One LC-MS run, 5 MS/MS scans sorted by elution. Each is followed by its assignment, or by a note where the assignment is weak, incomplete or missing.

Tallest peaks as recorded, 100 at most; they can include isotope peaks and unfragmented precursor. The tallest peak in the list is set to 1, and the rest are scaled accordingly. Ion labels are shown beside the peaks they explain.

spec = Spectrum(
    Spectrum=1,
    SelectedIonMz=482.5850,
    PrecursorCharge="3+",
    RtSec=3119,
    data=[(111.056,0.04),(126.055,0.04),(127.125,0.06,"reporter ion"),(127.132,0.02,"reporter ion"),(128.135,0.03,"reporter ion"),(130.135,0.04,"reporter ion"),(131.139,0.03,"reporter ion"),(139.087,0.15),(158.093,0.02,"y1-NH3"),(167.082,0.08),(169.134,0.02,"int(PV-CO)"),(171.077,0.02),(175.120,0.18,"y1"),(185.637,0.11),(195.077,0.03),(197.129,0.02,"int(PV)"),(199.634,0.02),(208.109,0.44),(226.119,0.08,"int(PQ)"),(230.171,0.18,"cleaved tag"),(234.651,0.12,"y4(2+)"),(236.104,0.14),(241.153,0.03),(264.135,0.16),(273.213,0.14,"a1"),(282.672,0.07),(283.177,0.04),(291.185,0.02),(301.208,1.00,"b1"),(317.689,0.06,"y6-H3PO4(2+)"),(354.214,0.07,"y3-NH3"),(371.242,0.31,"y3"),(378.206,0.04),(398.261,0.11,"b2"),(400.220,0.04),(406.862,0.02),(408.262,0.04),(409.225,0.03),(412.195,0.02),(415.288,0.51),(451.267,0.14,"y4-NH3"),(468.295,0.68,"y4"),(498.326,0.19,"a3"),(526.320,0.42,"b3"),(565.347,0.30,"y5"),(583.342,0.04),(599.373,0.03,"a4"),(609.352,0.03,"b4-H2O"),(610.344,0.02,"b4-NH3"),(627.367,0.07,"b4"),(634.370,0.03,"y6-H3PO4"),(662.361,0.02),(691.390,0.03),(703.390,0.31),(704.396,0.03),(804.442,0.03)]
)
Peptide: (+229.16)-APQTSS(+79.97)PPPVR (0.98)
Modifications: a TMT 6/10/11-plex tag on the N-terminus and phosphorylation on S6
Explained intensity: 63%
Measured neutral mass: 1444.733 Da

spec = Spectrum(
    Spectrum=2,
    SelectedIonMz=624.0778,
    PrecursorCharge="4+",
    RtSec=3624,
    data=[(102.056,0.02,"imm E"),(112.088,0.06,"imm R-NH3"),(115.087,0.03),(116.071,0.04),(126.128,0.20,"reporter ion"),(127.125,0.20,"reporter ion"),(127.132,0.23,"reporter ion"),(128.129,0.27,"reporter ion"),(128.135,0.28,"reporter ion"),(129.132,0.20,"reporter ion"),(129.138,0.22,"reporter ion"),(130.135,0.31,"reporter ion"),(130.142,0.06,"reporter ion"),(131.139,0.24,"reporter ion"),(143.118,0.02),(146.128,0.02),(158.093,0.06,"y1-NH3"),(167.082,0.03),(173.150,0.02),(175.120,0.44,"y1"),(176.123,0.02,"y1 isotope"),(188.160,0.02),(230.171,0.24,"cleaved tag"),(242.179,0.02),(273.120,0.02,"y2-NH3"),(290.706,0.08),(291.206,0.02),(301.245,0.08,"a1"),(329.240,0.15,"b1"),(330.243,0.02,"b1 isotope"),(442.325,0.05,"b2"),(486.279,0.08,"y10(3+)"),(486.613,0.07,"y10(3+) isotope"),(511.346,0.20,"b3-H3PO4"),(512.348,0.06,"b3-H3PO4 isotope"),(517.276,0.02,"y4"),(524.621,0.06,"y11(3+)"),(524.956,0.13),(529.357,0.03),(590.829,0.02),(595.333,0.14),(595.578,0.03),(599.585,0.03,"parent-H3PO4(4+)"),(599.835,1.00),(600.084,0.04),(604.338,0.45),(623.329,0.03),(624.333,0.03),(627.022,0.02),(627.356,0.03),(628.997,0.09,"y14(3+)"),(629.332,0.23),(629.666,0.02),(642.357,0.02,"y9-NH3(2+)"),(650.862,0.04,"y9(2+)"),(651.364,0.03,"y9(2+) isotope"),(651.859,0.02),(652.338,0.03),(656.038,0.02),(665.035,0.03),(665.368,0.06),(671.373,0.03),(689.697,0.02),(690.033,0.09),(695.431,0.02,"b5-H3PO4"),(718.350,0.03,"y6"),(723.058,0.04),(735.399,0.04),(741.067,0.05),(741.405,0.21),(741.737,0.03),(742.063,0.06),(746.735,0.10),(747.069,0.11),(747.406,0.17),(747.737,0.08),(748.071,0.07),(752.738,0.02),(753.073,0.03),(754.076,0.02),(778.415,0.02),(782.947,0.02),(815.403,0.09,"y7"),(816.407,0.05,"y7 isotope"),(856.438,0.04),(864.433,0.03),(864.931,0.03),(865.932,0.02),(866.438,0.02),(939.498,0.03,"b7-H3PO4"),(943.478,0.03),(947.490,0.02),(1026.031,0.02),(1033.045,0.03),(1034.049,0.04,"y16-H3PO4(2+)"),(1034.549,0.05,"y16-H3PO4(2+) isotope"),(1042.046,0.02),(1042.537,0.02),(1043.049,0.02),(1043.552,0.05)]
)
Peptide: (+229.16)-VIS(+79.97)PSEDRK(+229.16)QPSNNLDR (0.60) or (+229.16)-VISPS(+79.97)EDRK(+229.16)QPSNNLDR (0.40)
Measured neutral mass: 2492.282 Da

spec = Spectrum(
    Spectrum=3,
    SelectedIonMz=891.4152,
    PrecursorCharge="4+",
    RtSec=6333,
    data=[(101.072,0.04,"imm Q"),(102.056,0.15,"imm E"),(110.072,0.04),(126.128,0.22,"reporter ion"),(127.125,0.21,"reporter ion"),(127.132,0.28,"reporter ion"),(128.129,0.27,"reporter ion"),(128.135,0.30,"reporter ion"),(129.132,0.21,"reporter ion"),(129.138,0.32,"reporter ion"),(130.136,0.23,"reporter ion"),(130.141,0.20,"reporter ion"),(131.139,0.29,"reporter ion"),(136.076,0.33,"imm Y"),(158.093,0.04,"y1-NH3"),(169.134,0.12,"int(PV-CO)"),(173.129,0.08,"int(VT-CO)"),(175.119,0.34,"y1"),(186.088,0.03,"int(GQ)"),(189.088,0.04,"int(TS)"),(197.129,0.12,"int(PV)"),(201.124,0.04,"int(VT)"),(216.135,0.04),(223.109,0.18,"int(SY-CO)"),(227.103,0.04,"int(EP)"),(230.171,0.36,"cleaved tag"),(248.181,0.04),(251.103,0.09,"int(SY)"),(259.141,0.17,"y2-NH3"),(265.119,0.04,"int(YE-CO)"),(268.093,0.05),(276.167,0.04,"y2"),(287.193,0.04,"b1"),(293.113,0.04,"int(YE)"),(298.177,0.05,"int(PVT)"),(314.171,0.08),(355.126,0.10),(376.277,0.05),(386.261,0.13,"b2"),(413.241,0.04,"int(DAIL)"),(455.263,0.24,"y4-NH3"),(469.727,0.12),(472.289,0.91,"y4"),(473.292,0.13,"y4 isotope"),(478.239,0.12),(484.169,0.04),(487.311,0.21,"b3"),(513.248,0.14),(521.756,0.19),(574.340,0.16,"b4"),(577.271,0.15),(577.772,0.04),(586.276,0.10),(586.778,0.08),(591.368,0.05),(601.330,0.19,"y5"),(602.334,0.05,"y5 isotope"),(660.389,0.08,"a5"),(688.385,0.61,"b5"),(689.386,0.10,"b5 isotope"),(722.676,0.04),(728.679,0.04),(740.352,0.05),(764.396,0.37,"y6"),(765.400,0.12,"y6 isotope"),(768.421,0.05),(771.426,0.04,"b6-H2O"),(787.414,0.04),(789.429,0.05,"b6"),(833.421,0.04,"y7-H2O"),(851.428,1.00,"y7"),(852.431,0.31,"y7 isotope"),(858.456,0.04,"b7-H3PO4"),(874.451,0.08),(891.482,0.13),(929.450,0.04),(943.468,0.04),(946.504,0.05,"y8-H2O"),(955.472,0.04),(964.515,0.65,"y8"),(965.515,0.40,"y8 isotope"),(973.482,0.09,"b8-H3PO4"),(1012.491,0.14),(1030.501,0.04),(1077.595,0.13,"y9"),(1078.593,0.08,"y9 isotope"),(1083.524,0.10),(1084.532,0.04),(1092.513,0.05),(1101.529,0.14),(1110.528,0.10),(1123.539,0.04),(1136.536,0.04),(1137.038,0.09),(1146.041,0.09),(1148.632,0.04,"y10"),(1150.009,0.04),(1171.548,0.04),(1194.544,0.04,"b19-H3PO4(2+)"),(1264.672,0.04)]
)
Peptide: (+229.16)-GVTSNTS(+79.97)DS(+79.97)ESSSK(+229.16)GQEDAILSYEPVTR (0.20) or (+229.16)-GVTSNTS(+79.97)DSES(+79.97)SSK(+229.16)GQEDAILSYEPVTR (0.15) or (+229.16)-GVTSNTS(+79.97)DSESS(+79.97)SK(+229.16)GQEDAILSYEPVTR (0.15) or (+229.16)-GVTSNTS(+79.97)DSESSS(+79.97)K(+229.16)GQEDAILSYEPVTR (0.15)
Measured neutral mass: 3561.632 Da

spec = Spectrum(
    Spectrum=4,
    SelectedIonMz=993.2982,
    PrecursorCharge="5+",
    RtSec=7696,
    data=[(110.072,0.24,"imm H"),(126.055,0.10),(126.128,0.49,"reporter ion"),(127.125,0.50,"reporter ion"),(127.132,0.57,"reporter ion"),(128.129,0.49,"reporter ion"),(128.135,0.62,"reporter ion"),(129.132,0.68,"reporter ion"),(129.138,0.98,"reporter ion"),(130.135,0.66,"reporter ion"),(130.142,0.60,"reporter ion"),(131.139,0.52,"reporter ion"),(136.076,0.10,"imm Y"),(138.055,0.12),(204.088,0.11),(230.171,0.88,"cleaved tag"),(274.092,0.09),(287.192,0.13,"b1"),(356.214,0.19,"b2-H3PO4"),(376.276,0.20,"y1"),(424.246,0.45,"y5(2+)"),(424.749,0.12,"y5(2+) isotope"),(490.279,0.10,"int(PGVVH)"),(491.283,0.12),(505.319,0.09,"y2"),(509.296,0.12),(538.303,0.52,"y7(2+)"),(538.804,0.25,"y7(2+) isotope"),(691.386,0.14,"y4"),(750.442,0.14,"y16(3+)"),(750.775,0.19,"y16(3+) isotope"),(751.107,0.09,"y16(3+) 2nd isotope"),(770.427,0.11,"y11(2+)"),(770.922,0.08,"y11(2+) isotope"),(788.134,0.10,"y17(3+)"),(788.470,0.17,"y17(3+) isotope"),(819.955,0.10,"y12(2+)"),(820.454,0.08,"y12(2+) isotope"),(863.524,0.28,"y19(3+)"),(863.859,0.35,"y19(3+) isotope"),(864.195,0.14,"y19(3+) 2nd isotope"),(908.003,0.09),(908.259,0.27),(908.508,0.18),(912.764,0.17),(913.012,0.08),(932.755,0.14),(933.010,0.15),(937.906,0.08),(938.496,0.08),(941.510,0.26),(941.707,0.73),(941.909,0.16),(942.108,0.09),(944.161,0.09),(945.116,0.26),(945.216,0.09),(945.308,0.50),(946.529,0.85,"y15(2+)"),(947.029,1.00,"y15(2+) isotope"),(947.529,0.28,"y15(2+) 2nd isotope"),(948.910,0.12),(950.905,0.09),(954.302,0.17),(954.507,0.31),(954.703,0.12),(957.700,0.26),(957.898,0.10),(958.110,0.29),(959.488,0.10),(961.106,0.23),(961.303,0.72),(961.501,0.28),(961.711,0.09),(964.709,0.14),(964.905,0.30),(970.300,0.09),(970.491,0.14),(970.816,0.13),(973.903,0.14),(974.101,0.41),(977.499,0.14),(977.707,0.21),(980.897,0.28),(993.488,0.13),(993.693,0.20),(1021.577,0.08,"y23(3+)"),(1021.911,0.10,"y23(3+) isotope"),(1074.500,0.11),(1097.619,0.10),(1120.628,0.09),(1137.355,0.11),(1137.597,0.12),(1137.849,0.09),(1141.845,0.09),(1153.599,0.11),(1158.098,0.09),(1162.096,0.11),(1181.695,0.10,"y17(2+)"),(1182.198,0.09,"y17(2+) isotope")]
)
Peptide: (+229.16)-GS(+79.97)YM(+15.99)EVEDNRS(+79.97)QVETEDLILK(+229.16)PGVVHVIDIDRGEEK(+229.16) (0.55) or (+229.16)-GS(+79.97)YM(+15.99)EVEDNRSQVET(+79.97)EDLILK(+229.16)PGVVHVIDIDRGEEK(+229.16) (0.30)
Measured neutral mass: 4961.455 Da

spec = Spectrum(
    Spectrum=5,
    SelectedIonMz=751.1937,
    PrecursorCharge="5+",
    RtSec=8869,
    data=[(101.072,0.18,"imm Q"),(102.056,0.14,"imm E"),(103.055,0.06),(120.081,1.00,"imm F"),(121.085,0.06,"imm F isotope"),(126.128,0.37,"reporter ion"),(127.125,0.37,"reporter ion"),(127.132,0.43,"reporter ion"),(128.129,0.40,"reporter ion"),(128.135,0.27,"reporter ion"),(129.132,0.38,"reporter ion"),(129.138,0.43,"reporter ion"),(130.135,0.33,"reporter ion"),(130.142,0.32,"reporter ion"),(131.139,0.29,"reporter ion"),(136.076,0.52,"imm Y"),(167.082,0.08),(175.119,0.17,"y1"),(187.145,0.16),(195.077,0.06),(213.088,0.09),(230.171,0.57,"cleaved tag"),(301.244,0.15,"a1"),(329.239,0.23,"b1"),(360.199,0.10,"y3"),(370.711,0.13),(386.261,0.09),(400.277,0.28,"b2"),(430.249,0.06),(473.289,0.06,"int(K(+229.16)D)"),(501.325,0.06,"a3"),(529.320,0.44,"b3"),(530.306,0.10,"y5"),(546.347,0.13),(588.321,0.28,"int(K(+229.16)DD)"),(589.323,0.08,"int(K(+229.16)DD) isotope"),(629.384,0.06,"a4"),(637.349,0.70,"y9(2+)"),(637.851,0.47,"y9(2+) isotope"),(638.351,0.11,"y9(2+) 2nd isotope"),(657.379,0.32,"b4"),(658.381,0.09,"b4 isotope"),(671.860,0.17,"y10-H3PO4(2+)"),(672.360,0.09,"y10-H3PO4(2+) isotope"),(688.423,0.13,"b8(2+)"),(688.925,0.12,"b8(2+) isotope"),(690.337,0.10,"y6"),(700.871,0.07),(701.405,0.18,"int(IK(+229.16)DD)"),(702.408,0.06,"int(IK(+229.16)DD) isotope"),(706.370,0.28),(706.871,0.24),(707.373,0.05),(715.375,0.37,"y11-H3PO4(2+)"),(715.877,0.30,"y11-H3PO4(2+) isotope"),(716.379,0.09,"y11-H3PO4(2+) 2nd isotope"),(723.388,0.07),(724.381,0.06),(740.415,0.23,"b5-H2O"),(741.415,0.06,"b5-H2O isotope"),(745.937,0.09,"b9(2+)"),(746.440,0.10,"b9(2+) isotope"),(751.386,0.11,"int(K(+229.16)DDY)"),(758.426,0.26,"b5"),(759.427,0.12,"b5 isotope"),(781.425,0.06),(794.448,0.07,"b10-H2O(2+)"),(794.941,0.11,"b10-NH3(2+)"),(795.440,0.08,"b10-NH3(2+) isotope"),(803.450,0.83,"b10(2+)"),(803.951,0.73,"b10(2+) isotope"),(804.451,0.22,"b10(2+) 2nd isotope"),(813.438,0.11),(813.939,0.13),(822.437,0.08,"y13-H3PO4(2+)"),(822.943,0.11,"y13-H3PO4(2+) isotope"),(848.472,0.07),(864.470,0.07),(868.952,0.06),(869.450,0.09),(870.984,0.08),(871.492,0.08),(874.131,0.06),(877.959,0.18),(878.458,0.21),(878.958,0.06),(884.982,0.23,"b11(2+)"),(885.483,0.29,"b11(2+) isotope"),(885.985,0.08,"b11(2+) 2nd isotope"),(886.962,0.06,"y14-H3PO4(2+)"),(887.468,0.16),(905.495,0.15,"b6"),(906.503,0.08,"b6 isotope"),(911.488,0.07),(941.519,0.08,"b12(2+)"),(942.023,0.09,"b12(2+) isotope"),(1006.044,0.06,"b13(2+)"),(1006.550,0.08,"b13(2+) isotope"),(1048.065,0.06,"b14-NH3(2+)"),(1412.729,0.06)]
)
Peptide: (+229.16)-VAEQTFIK(+229.16)DDYLETLSS(+79.97)PK(+229.16)EC(+57.02)GLGQR (0.98)
Modifications: a TMT 6/10/11-plex tag on the N-terminus, a TMT 6/10/11-plex tag on K8, phosphorylation on S17, a TMT 6/10/11-plex tag on K19 and carbamidomethylation on C21
Explained intensity: 83%
Measured neutral mass: 3750.932 Da

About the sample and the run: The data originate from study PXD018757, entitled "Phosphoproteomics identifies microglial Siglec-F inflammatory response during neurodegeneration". Origin (species): Mus musculus. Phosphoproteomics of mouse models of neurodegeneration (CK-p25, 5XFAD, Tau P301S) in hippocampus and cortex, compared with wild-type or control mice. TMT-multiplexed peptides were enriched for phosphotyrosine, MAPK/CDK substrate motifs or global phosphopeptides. Experimental condition: method: TMT labelled, phosphopeptide enrichment, LC-MS/MS. Protease used: trypsin. Fragmentation | HCD.